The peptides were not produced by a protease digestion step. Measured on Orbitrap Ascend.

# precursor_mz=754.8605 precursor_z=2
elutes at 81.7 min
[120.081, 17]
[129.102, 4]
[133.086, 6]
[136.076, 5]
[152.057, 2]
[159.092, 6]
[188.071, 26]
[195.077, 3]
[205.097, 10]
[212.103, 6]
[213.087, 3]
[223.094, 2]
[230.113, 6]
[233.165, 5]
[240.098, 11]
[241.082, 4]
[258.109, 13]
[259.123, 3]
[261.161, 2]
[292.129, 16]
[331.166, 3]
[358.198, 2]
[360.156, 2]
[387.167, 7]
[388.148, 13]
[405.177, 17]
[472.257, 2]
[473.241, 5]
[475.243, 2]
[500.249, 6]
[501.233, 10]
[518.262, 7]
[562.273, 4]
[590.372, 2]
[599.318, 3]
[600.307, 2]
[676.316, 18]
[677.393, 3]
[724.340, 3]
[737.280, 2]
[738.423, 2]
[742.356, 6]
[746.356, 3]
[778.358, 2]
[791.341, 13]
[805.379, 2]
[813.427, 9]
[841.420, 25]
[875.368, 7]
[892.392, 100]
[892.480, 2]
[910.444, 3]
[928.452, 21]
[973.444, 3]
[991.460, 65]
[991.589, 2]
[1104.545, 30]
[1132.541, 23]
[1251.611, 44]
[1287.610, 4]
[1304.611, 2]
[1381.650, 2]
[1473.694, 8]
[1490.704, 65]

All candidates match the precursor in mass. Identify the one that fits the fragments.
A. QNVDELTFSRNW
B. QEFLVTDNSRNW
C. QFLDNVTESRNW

The peptide is QEFLVTDNSRNW (B). Matches (b and y ions) = 4 for A, 12 for B and 4 for C.

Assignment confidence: firm
Matched peaks: 892.39 -> y7, 991.46 -> y8, 1251.61 -> y10, 1104.55 -> y9, 676.32 -> y5, 405.18 -> b3, 120.08 -> imm(F), 791.34 -> y6, 258.11 -> b2, 388.15 -> b3-NH3, 240.10 -> b2-H2O, 205.10 -> y1, 501.23 -> b4-NH3, 518.26 -> b4, 875.37 -> y7-NH3, 387.17 -> b3-H2O, 159.09 -> imm(W), 500.25 -> b4-H2O, 230.11 -> a2, 233.17 -> int FL-CO, 562.27 -> y4, 241.08 -> b2-NH3, 599.32 -> b5-H2O, 973.44 -> y8-H2O, 261.16 -> int FL, 600.31 -> b5-NH3, 475.24 -> y3